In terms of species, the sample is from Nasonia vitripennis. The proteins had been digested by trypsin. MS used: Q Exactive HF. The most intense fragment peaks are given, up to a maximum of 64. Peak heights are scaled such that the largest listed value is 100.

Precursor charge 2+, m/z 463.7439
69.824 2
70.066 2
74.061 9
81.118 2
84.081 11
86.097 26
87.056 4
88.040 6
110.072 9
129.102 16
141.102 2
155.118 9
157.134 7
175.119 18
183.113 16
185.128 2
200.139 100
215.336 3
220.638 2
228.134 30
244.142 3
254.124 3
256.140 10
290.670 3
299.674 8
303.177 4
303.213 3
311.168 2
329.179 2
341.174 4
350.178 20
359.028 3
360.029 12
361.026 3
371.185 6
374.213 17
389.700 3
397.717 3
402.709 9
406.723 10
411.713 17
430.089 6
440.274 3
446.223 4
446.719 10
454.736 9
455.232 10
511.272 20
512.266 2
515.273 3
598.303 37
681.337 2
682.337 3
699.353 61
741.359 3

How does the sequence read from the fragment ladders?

With m/z 463.7439 and charge 2+, the precursor has a neutral mass of 925.473 Da.

y series, reading in from the C-terminus, initial value water plus a proton (19.018):
y1 175.119: +156.101 = R
y2 303.177: +128.058 = Q
y3 374.213: +71.036 = A
y4 511.272: +137.059 = H
y5 598.303: +87.031 = S
y6 699.353: +101.050 = T
Final y -> MH+: 227.13 = possibly A + R, or L/I + N, or Q + V (order not shown)

b ladder as read from the N-terminus, with a proton (1.007) as the base:
b2 228.134: +227.127 = possibly A + R, or L/I + N, or Q + V (order not shown)
b3 329.179: +101.045 = T

Putting the steps together: <gap 227.127>TSHAQR. This is not a full sequence.

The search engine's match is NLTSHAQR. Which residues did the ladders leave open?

NL accounts for the 227.127 gap (calc. 227.127).
The whole peptide comes to 925.473 Da, against 925.473 measured.

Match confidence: secure
Peaks accounted for: 200.14 = a2; 699.35 = y6; 598.30 = y5; 228.13 = b2; 86.10 = immonium L/I; 350.18 = y6²⁺; 511.27 = y4; 175.12 = y1; 374.21 = y3; 406.72 = y7²⁺; 455.23 = precursor-NH3²⁺; 256.14 = y4²⁺; 110.07 = immonium H; 454.74 = precursor-H2O²⁺; 74.06 = immonium T; 87.06 = a1; 303.18 = y2; 341.17 = y6-H2O²⁺; 397.72 = y7-H2O²⁺; 681.34 = y6-H2O; 329.18 = b3; 311.17 = b3-H2O